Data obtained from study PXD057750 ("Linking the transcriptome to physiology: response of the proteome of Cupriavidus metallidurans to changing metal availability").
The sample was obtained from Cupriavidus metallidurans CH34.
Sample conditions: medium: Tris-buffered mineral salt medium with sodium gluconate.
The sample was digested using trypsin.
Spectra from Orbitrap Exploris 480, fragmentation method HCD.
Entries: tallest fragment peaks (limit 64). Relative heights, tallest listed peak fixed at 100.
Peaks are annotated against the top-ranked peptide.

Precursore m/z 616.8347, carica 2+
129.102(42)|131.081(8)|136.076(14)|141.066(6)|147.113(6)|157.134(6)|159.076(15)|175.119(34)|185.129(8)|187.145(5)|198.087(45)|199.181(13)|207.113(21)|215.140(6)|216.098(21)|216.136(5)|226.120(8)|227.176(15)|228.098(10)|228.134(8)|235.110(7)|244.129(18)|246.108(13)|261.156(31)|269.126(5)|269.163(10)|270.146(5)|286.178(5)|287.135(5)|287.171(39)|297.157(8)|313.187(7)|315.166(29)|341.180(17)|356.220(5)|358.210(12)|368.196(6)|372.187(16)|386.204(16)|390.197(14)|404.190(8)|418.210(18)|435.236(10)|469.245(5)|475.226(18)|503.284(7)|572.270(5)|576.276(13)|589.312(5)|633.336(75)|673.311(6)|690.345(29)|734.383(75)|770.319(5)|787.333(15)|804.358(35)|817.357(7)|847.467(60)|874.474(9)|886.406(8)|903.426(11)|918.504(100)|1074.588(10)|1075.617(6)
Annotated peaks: 131.08 -> a2, 136.08 -> imm(Y), 141.07 -> b2-H2O, 157.13 -> int(AI-CO), 159.08 -> b2, 175.12 -> y1, 185.13 -> int(AI), 187.15 -> int(IT-CO), 198.09 -> b3-H2O, 215.14 -> int(IT), 216.10 -> b3, 226.12 -> int(SGV-H2O), 228.13 -> int(GVA), 244.13 -> int(SGV), 286.18 -> int(AIT), 287.17 -> a4, 297.16 -> b4-H2O, 315.17 -> b4, 358.21 -> a5, 368.20 -> b5-H2O, 386.20 -> b5, 418.21 -> y3-NH3, 435.24 -> y3, 633.34 -> y5, 734.38 -> y6, 847.47 -> y7, 918.50 -> y8, 1074.59 -> y10
Best candidate: ASGVAITPTPYR, probability 99%
Chemical formula: C55H89N15O17
Theoretical neutral mass: 1231.6561 Da
Mass error: -1.0 ppm
Intensity explained: 60%
Backbone bonds with an ion: 8 of 11
Observed mass: 1231.655 Da